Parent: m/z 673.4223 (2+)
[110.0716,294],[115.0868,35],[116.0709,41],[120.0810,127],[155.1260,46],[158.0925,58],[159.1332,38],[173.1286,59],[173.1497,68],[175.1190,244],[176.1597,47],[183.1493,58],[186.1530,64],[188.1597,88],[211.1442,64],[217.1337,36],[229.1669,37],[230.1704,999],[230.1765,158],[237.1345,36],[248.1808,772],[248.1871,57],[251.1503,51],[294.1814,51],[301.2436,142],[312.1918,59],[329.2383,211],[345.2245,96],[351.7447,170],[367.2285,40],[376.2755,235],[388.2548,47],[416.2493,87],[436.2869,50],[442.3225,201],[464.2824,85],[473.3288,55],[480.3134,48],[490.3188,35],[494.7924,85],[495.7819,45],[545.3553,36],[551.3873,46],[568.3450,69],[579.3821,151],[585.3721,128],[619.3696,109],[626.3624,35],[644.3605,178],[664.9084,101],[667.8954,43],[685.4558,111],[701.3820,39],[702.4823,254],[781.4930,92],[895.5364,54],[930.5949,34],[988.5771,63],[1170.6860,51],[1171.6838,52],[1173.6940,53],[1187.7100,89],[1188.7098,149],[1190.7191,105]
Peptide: (tmt)-WLDGIRK(tmt) - 0.80
Precursor neutral mass: 1344.830 Da
Peak assignments:
230.1704: tag ion
351.7447: y4++
376.2755: y1
388.2548: a1
416.2493: b1
644.3605: b3
664.9084: precursor-NH3++
685.4558: y4-NH3
701.3820: b4
702.4823: y4
930.5949: y6

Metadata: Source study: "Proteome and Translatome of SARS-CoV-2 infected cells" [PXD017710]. The sample is from Homo sapiens. Sample conditions: run type: fraction series; material: cells; fraction: 8. The proteins underwent trypsin digestion. Setup: Q Exactive HF, HCD.